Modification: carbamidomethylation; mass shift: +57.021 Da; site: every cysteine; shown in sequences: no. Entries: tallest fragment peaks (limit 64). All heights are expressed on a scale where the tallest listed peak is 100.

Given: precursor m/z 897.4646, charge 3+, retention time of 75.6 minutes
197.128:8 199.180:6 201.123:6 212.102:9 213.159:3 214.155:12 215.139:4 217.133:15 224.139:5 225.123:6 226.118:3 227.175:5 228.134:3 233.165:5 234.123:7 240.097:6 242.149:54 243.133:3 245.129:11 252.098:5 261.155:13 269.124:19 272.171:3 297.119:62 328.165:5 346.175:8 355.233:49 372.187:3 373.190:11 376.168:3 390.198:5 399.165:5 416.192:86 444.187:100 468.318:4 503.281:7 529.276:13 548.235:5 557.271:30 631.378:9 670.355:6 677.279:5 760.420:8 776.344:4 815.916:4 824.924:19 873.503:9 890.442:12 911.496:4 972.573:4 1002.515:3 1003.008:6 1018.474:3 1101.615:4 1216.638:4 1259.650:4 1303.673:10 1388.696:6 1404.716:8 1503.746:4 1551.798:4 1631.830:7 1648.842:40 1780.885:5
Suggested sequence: [Gln->pyro-Glu]-QAGGFIIQLMPFTSDEVIEKLENK (99%)
Modifications: cyclisation to pyroglutamate on the N-terminus | Formula: C122H192N28O38S | Explained intensity: 88% | Cleavages seen: 19 of 23 | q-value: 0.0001 | From protein: 33 kDa chaperonin (hslO, C7G677) | Position in protein: 172-195 | Taxon: Roseburia intestinalis
Fragment matches:
b5+: 444.19
a5+: 416.19
b4+: 297.12
internal IQ: 242.15
internal IIQ: 355.23
y14+: 1648.84
b6+: 557.27
y14++: 824.92
a4+: 269.12
internal PF-CO: 217.13
a6+: 529.28
y2+: 261.16
y15++: 890.44
internal IQ-CO: 214.16
internal PF: 245.13
internal QLM: 373.19
y11+: 1303.67
a3+: 212.10
y7+: 873.50
y5+: 631.38
y12+: 1404.72
internal PFT: 346.18
y6+: 760.42
y4+: 503.28
b7+: 670.36
internal IE-H2O: 225.12
internal II-CO: 199.18
b3+: 240.10
internal PFTSDE: 677.28
internal PFTSD: 548.24
y3+: 390.20
internal II: 227.18
internal PFT-H2O: 328.17
internal IE-CO: 215.14
y13+: 1551.80
b9+: 911.50
y10+: 1216.64
y9+: 1101.62
y8+: 972.57
internal IIQL: 468.32
y14-H2O++: 815.92
y3-H2O+: 372.19
internal MPF: 376.17
internal IE: 243.13
internal VI: 213.16

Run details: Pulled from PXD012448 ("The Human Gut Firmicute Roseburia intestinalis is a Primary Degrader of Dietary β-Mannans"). The biological material was derived from Roseburia intestinalis L1-82. Sample conditions: strain: L1-82; genome: PRJNA30005; medium: YCFA with 0.5% glucose; time: mid-exponential phase. Digestion enzyme: trypsin. Which instrument and fragmentation? Q Exactive and HCD.